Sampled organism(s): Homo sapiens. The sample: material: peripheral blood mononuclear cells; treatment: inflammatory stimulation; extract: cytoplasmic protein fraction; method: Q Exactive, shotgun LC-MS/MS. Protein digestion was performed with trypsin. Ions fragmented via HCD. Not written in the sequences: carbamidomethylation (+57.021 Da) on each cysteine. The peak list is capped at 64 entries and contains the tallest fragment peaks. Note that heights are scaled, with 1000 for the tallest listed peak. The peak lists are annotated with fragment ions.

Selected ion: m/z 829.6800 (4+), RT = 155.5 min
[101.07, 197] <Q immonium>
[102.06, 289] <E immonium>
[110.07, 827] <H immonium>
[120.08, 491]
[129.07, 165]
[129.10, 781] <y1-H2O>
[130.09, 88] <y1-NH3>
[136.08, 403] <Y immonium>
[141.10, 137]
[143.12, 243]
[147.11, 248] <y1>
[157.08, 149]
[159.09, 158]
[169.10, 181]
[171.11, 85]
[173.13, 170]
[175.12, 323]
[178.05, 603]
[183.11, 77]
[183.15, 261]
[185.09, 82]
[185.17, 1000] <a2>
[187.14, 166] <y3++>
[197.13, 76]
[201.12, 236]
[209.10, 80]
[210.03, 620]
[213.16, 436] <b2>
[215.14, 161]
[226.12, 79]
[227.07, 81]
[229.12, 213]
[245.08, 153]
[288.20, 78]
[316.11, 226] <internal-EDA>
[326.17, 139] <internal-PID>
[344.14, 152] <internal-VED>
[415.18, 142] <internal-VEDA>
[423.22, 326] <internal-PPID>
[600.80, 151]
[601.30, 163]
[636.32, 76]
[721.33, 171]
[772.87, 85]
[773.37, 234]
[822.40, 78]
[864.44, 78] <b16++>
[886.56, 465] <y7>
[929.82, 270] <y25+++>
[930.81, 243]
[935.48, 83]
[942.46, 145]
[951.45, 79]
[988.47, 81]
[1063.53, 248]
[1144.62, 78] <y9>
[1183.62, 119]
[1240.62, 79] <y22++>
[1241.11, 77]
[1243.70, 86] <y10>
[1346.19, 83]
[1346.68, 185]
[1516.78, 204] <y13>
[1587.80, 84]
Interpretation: IVEDAPPIDLQAEAQHASGEVEEPPRYLLK at M+1
Confidence: 85%
Other candidates: something else (15%)
Mods: none; Molecular formula: C147H232N38O49; Calculated monoisotopic mass: 3313.6830 Da; Bonds covered: 10 of 29; Source protein: DNA-directed RNA polymerase II subunit RPB2 (POLR2B, P30876); Protein's organism: Homo sapiens